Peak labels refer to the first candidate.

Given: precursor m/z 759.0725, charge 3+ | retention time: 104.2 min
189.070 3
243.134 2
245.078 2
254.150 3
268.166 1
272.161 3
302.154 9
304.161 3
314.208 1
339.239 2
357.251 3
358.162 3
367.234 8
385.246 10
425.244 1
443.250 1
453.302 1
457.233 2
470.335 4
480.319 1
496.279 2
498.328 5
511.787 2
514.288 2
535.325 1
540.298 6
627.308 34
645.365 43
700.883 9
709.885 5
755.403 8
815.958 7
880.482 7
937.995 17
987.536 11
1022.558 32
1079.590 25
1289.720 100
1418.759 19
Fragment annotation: 304.161 -> y2 +ER, 627.308 -> y5 +PPE, 755.403 -> y6 +K, 1022.558 -> y9 +PGL, 511.787 -> y9^2+, 1079.590 -> y10 +G, 540.298 -> y10^2+, 1289.720 -> y12 +PL, 645.365 -> y12^2+, 1418.759 -> y13 +E, 709.885 -> y13^2+, 815.958 -> y15^2+ +LV, 880.482 -> y16^2+ +Q[+0.9840], 937.995 -> y17^2+ +D, 987.536 -> y18^2+ +V, 189.070 -> b2 +MG, 302.154 -> b3 +L, 700.883 -> y13-H2O^2+, 243.134 -> int. Q[+0.9840]L, 245.078 -> int. DQ[+0.9840], 268.166 -> int. PLG, 339.239 -> int. LKP, 358.162 -> int. DQ[+0.9840]L, 535.325 -> int. PLGPGL
Assignment: MGLVDQ[+0.9840]LVEPLGPGLKPPEER (very high, 98%)
Chemical formula: C101H167N25O32S
Calculated mass: 2274.1930 Da
Intensity explained: 88%
Cleavages seen: 12 of 20
Protein: Trifunctional enzyme subunit alpha, mitochondrial (HADHA, P40939)
Location: 215-235
Species: Homo sapiens
Order not shown by the fragments: M1-G2, L7-V8, P10-L11, P13-L15, P17-E19, E20-R21

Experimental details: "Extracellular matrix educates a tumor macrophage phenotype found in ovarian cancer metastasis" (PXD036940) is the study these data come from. Organism: Homo sapiens. Experimental condition: clinical group: ovarian cancer metastasis; extract: ECM enrichment, urea solubilization, trypsin digest. Protein cleavage by trypsin. Instrument for these spectra: Q Exactive.